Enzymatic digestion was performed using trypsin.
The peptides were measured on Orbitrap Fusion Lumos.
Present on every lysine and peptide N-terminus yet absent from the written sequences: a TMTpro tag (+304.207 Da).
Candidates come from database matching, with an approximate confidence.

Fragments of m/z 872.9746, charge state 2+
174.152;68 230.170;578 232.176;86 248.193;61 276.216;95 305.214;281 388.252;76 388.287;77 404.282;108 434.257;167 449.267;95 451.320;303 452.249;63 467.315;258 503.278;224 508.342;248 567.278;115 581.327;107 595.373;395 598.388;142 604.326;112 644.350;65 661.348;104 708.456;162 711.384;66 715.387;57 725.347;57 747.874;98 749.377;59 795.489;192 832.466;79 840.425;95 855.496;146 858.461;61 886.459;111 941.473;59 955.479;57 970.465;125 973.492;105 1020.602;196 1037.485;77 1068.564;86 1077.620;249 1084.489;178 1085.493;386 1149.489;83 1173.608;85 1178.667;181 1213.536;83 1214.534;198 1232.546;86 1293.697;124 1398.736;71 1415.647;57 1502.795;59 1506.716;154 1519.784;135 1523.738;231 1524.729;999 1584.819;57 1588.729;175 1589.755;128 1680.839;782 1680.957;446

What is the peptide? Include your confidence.
  M[+15.9949]DTGPQSLSGK 0.99

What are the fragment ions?
451.320 (y1), 508.342 (y2), 595.373 (y3), 708.456 (y4), 795.489 (y5), 1020.602 (y7), 1077.620 (y8), 1178.667 (y9), 1293.697 (y10), 452.249 (b1), 567.278 (b2), 725.347 (b4), 1037.485 (b7), 581.327 (y9-NH3 2+), 503.278 (b2-CH4SO), 604.326 (b3-CH4SO), 661.348 (b4-CH4SO), 886.459 (b6-CH4SO), 973.492 (b7-CH4SO), 1173.608 (b9-CH4SO), 305.214 (whole tag)

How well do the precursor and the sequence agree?
The expected m/z is 872.9734, making the error +1.4 ppm.

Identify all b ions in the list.
b1, b2, b4 and b7.

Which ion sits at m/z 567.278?
Ion: b2. m/z: 567.278. Corresponds to the first 2 residues (MD), charge 1+.

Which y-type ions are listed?
y1, y2, y3, y4, y5, y7, y8, y9 and y10.